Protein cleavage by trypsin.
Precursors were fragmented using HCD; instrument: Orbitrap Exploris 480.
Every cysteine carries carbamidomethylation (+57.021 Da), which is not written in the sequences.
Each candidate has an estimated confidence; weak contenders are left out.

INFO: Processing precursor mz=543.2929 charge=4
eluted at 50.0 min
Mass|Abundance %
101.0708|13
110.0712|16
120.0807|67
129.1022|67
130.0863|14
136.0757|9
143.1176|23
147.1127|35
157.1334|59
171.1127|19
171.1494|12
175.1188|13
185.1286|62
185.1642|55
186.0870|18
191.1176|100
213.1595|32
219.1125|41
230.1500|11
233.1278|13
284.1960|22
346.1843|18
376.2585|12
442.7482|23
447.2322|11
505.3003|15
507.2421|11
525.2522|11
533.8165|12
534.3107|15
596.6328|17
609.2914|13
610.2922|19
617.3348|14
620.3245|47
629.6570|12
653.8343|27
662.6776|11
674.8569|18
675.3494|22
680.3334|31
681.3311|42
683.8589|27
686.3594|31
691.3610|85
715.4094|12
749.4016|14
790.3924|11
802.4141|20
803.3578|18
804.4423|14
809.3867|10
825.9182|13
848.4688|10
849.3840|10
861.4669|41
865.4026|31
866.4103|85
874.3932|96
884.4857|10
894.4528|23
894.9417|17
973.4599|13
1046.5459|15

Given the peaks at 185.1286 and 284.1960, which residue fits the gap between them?
Between the peaks lies a gap of 99.0674, matching valine (V), for which the residue mass is 99.0684.

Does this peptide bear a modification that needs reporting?
No, none.

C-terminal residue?
That is lysine (K).

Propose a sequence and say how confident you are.
IAVVHDKTPYGQGLADETKK
Assignment confidence: 99%

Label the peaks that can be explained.
y_1 = 147.11; y_3 = 376.26; y_4 = 505.30; y_5 = 620.32; y_6 = 691.36; y_6^2 = 346.18; y_7 = 804.44; y_8 = 861.47; y_10 = 1046.55; y_12^2 = 653.83; y_15^2 = 825.92; y_16^2 = 894.45; y_16^3 = 596.63; y_17^3 = 629.66; y_18^3 = 662.68; y_19^3 = 686.36; b_2 = 185.13; b_3 = 284.20; b_13^2 = 683.86; b_19^3 = 675.35; y_1-H2O = 129.10; y_1-NH3 = 130.09; b_6-H2O = 617.33; b_13-H2O^2 = 674.86; a_2 = 157.13; immonium Q = 101.07; immonium H = 110.07; immonium Y = 136.08

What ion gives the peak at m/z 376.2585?
The peak at m/z 376.2585 is assigned to y_3, which represents the last 3 residues (TKK), charge 1+.

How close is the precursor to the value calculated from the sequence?
The m/z should be 543.2930 in theory, so the error is -0.2 ppm.